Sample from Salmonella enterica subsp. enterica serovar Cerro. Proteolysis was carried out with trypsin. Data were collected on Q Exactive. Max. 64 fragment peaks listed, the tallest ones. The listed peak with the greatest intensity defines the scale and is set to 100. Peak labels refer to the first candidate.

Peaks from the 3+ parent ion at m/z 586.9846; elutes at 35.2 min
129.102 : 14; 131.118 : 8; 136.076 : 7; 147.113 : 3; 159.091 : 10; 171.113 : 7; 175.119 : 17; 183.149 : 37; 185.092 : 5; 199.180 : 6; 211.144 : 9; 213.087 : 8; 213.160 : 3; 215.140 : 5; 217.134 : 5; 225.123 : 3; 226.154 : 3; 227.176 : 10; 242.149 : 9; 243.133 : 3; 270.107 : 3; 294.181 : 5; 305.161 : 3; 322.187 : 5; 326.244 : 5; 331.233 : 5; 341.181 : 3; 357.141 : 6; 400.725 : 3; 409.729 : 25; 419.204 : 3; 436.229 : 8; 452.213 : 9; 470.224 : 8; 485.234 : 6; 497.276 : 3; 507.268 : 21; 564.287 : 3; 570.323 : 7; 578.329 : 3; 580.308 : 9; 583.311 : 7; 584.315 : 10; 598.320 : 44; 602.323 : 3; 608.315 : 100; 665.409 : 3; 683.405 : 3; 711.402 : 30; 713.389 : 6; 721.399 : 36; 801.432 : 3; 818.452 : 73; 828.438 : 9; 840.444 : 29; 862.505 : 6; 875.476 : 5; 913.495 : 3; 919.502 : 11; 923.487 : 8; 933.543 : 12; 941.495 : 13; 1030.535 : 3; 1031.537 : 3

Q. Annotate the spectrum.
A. y1 +R at 175.119; y2 +F at 322.187; y3 +N at 436.229; y4 +A at 507.268; y5 +T at 608.315; y6 +I at 721.399; y7 +P at 818.452; y7(2+) at 409.729; y8 +T at 919.502; b2 +KP at 226.154; b3 +D at 341.181; b5 +GS at 485.234; b6 +I at 598.320; b7 +I at 711.402; b8 +E at 840.444; b9 +T at 941.495; y2-NH3 at 305.161; y3-NH3 at 419.204; y7-NH3 at 801.432; y7-H2O(2+) at 400.725; y9-H2O at 1030.535; b6-H2O at 580.308; b9-H2O at 923.487; a6 at 570.323; a7 at 683.405; a9 at 913.495; internal-PI-CO at 183.149; internal-PD-CO at 185.092; internal-II-CO at 199.180; internal-PI at 211.144; internal-PD at 213.087; internal-IT at 215.140; internal-IE-H2O at 225.123; internal-II at 227.176; internal-IE at 243.133; internal-PDG at 270.107; internal-PDGS at 357.141; internal-PDGSI at 470.224; internal-PDGSII at 583.311; y9-H2O+i at 1031.537

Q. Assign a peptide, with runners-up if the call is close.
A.
#1 KPDGSIIETPITANFR (0.99)

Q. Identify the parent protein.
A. DNA-directed RNA polymerase subunit beta' (rpoC, P0A2R4, Salmonella typhimurium), residues 749 to 764 (not unique: other genes encoding it, 5).

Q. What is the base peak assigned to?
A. m/z 608.315 is identified as y5, representing the last 5 residues (TANFR), charge 1+.